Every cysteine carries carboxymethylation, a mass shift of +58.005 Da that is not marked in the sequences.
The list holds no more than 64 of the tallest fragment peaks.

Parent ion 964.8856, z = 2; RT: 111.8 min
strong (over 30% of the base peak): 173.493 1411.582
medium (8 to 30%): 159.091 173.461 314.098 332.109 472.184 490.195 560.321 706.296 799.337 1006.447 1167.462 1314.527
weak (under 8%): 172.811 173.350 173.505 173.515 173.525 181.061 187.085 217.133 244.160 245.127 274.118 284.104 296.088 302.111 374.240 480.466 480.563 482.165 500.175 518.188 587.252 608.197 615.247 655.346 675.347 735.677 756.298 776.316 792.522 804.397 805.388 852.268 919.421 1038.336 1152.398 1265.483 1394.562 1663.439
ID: ESDWPFCSDEDWNIK (99%)
Calculated mass: 1927.7571 Da | Share of listed intensity explained: 60% | Bonds covered: 10 of 14 | Neutral mass: 1927.757 Da | Order not shown by the fragments: E1-D3, N13-K15
Interpreted peaks: 159.091 -> imm W, 217.133 -> int(PF-CO), 245.127 -> int(PF), 274.118 -> int(DW-CO), 302.111 -> int(DW), 314.098 -> b_3-H2O, 332.109 -> b_3, 374.240 -> y_3, 490.195 -> a_4, 500.175 -> b_4-H2O, 518.188 -> b_4, 560.321 -> y_4, 615.247 -> b_5, 675.347 -> y_5, 706.296 -> y_11^2, 799.337 -> y_12^2, 804.397 -> y_6, 919.421 -> y_7, 1006.447 -> y_8, 1167.462 -> y_9, 1314.527 -> y_10, 1394.562 -> y_11-NH3, 1411.582 -> y_11

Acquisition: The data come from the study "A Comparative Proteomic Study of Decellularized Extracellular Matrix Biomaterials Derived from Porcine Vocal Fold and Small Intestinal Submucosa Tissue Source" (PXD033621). The sample was obtained from Sus scrofa. Conditions of this sample: material: vocal fold; treatment: native (not decellularized). The protease here was trypsin. Mass spectrometer used: Orbitrap Fusion.